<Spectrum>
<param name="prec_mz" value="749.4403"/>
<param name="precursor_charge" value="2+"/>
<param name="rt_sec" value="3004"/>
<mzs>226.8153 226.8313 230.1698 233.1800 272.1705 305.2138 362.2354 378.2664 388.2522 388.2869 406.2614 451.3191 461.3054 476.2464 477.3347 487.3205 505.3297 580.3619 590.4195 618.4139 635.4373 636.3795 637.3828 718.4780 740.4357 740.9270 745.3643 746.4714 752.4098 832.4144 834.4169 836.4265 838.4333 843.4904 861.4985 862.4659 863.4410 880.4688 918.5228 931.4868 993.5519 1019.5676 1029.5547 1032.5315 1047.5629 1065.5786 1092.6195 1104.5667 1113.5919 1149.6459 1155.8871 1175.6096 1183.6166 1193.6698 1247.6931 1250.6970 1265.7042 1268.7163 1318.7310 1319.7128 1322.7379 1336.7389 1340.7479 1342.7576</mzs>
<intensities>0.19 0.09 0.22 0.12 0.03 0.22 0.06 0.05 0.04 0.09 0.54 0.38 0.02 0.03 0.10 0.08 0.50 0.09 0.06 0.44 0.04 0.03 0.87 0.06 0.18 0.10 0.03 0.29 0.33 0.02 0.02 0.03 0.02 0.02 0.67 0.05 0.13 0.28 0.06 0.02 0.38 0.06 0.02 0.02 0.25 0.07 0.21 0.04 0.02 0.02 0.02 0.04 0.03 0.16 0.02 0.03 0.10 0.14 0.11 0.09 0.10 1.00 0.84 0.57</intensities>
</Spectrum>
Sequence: (+304.21)-TVLQDGEK(+304.21), probability 0.99
Calculated monoisotopic mass: 1496.8696 Da
Matched intensity: 59%
From protein: Integration host factor subunit alpha (ihfA, Q6MMJ0)
Location: 34-41
Neutral mass: 1496.866 Da
Order not shown by the fragments: none
Explained peaks: {"451.32": "y1", "580.36": "y2", "637.38": "y3", "752.41": "y4", "880.47": "y5", "993.55": "y6", "1092.62": "y7", "406.26": "b1", "505.33": "b2", "618.41": "b3", "746.47": "b4", "861.50": "b5", "918.52": "b6", "1047.56": "b7", "862.47": "y5-H2O", "863.44": "y5-NH3", "487.32": "b2-H2O", "843.49": "b5-H2O", "1029.55": "b7-H2O", "378.27": "a1", "477.33": "a2", "590.42": "a3", "718.48": "a4", "1019.57": "a7", "740.44": "precursor-H2O^2+", "740.93": "precursor-NH3^2+", "305.21": "intact tag"}

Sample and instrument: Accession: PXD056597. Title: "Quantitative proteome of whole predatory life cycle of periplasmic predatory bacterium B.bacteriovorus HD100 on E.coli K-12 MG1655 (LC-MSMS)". Sample source (organism): Bdellovibrio bacteriovorus HD100. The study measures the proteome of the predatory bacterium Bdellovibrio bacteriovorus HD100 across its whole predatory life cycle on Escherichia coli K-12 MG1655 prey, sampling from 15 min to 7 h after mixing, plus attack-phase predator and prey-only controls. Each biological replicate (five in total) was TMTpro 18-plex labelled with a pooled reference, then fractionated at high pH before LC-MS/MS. The sample: strain: HD100 and K-12 MG1655; material: cell pellet; genotype: wild type; medium: Ca/HEPES buffer. Digestion protease: trypsin. Measured on Orbitrap Fusion Lumos.